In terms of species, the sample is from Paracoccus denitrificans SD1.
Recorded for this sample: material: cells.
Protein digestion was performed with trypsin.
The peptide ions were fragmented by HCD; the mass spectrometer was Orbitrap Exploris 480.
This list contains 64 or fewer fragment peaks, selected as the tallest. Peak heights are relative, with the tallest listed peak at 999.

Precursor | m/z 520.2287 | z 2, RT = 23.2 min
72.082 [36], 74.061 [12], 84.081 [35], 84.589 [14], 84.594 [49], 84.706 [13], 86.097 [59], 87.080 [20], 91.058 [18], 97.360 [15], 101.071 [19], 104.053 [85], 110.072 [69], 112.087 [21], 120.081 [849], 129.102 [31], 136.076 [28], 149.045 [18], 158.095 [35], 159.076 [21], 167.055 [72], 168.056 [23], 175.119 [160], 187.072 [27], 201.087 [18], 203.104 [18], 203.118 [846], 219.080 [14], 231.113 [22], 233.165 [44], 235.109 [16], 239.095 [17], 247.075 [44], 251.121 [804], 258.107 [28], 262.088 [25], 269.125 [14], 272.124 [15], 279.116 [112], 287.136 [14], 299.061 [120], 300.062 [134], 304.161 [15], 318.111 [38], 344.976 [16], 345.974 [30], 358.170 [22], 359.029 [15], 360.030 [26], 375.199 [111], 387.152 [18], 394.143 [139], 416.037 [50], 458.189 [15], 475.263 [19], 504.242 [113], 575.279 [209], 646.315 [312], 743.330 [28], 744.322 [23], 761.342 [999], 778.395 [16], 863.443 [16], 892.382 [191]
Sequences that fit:
  FMDAAEAER | 99%
Modifications: none
Molecular formula: C43H66N12O16S
Calculated mass: 1038.4440 Da
Mass error: -1.2 ppm
Bond coverage: 8 of 8
Protein match: enoyl-CoA hydratase (Pden_4513, A1BAN3)
Taxon: Paracoccus denitrificans
Precursor neutral mass: 1038.443 Da
Residues whose order the peaks leave open: none
Peak identities:
104.053 immonium M
112.087 immonium R-17
120.081 immonium F
158.095 y1-17
159.076 int DA-28
175.119 y1
187.072 int DA
201.087 int AE
219.080 int MD-28
247.075 int MD
251.121 a2
258.107 int DAA
272.124 int AAE
279.116 b2
287.136 y2-17
304.161 y2
318.111 int MDA
358.170 y3-17
375.199 y3
387.152 int DAAE
394.143 b3
504.242 y4
575.279 y5
646.315 y6
743.330 y7-18
744.322 y7-17
761.342 y7
892.382 y8